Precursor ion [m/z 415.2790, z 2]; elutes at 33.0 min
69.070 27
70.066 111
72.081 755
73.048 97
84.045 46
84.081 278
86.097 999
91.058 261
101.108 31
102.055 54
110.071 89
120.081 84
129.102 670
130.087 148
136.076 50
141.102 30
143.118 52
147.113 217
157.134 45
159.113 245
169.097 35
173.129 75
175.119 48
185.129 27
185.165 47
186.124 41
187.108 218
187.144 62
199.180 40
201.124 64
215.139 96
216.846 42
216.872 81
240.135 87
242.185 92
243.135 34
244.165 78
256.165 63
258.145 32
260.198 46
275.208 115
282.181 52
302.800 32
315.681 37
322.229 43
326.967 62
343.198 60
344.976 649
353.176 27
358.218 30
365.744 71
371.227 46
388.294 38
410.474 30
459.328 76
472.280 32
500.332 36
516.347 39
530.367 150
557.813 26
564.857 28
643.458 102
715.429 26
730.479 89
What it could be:
  KEIAKLK: very likely
Calculated monoisotopic mass: 828.5433 Da
Explained intensity: 38%
Bond coverage: 5 of 6
Precursor neutral mass: 828.543 Da
Order taken from the database: K1-E2
Fragment annotation: 86.097 [imm(L/I)]; 129.102 [y(1)-H2O]; 84.081 [imm(K-NH3)]; 147.113 [y(1)]; 130.087 [y(1)-NH3]; 242.185 [y(2)-H2O]; 240.135 [b(2)-H2O]; 459.328 [y(4)]; 102.055 [imm(E)]; 371.227 [b(3)]; 260.198 [y(2)]; 84.045 [imm(E-H2O)]; 388.294 [y(3)]; 258.145 [b(2)]; 101.108 [a(1)]

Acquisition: Sample species: Mus musculus. Conditions of this sample: strain: NRAS-mutated mouse melanoma cells; material: cultured melanoma cells; medium: HAM F-12 with 10% fetal bovine serum; extract: anti-ARAF immunoprecipitation, on-bead tryptic digest. Digestion protease: trypsin. The mass spectrometer used was Q Exactive HF-X, with HCD as the fragmentation method.